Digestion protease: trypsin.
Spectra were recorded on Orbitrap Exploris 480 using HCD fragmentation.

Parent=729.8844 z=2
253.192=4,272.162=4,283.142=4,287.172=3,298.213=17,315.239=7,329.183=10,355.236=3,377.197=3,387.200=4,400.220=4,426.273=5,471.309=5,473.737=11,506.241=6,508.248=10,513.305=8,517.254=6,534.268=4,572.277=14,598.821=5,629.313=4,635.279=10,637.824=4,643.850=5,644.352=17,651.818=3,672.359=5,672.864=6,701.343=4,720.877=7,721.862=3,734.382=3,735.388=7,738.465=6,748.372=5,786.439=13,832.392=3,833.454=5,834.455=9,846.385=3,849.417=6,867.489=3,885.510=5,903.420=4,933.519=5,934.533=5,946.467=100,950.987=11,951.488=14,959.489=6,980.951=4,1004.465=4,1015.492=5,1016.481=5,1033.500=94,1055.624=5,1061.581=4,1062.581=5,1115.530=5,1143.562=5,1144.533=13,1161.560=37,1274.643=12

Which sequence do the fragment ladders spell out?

Precursor m/z 729.8844 at 2+ works out to 1457.754 Da neutral mass.

The y-ion series, read from the C-terminus, with a start of 19.018 (water plus a proton):
y 377.197: +358.179 = a gap that this step does not resolve
y 506.241: +129.044 = E
y 635.279: +129.038 = E
y 748.372: +113.093 = L/I
y 849.417: +101.045 = T
y 946.467: +97.050 = P
y 1033.500: +87.033 = S
y 1161.560: +128.060 = Q
y 1274.643: +113.083 = L/I
Gap from the last y ion to MH+: 184.12 = possibly A + L/I

From a start of one proton (1.007), the b ions read from the N-terminal end:
b 298.213: +297.206 = a gap that this step does not resolve
b 426.273: +128.060 = Q
b 513.305: +87.032 = S

Partial sequence: [184.12]LQSPTLEE[358.179]. I and L are not distinguished.

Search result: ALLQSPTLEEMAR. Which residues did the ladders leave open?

AL weighs 184.121, for the gap of 184.12.
MAR weighs 358.179, for the gap of 358.179.
Whole peptide: calculated 1457.755 Da, measured 1457.754.

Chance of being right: 99%
Peak labels: 298.213 b3, 329.183 internal LQS, 355.236 internal LLQ, 377.197 y3, 426.273 b4, 473.737 y8++, 506.241 y4, 508.248 y9-H2O++, 513.305 b5, 517.254 y9++, 572.277 y10-H2O++, 629.313 y11-NH3++, 635.279 y5, 637.824 y11++, 720.877 precursor-H2O++, 748.372 y6, 832.392 y7-NH3, 849.417 y7, 946.467 y8, 1015.492 y9-H2O, 1016.481 y9-NH3, 1033.500 y9, 1144.533 y10-NH3, 1161.560 y10, 1274.643 y11
Likely also present: LGPGAQVVTVFPDR (2+, m/z 728.40): 387.200 y3, 534.268 y4, 734.382 y6, 833.454 y7